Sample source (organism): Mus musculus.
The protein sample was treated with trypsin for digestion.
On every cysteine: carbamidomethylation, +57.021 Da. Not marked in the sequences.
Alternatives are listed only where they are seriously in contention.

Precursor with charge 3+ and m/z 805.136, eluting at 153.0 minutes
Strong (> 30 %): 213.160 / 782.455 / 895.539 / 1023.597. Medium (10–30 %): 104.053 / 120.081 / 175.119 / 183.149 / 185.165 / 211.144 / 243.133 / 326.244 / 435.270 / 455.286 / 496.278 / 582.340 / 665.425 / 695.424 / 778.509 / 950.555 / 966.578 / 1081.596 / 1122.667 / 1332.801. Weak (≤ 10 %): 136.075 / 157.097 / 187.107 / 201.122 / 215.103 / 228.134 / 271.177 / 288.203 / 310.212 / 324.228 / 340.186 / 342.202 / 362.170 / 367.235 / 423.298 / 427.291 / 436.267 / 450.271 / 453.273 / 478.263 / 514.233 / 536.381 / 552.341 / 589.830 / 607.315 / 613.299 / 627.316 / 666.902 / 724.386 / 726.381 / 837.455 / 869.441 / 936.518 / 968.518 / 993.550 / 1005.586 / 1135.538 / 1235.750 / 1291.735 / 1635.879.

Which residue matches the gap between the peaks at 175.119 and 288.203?
That is a gap of 113.084, so it matches leucine or isoleucine (L/I) (residue mass 113.084).

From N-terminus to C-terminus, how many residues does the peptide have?
The peptide is 22 residues long.

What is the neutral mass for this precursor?
From (m/z − 1.00728) × 3 we get 2412.386 Da.

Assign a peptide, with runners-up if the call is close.
- VILEPLIGDMPLVGALSIFFLR (confidence 0.99)

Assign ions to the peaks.
104.053 = imm(M); 120.081 = imm(F); 157.097 = VG internal; 175.119 = y1; 183.149 = PL-CO internal; 185.165 = a2; 201.122 = LS internal; 211.144 = PL internal; 213.160 = b2; 228.134 = VGA internal; 243.133 = LE internal; 271.177 = y2-NH3; 288.203 = y2; 310.212 = PLV internal; 324.228 = PLI internal; 326.244 = b3; 340.186 = LEP internal; 367.235 = PLVG internal; 427.291 = a4; 435.270 = y3; 453.273 = ILEP internal; 455.286 = b4; 496.278 = PLIGD internal; 552.341 = b5; 582.340 = y4; 627.316 = PLIGDM internal; 665.425 = b6; 666.902 = y12^2+; 695.424 = y5; 778.509 = b7; 782.455 = y6; 895.539 = y7; 950.555 = b9; 966.578 = y8; 1005.586 = y9-H2O; 1023.597 = y9; 1081.596 = b10; 1122.667 = y10; 1235.750 = y11; 1291.735 = b12; 1332.801 = y12; 1635.879 = y15

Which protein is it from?
Extended synaptotagmin-2 (Esyt2, Q3TZZ7), residues 226 to 247.

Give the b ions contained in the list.
b2, b3, b4, b5, b6, b7, b9, b10 and b12.

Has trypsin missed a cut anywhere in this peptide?
Missed sites: 0.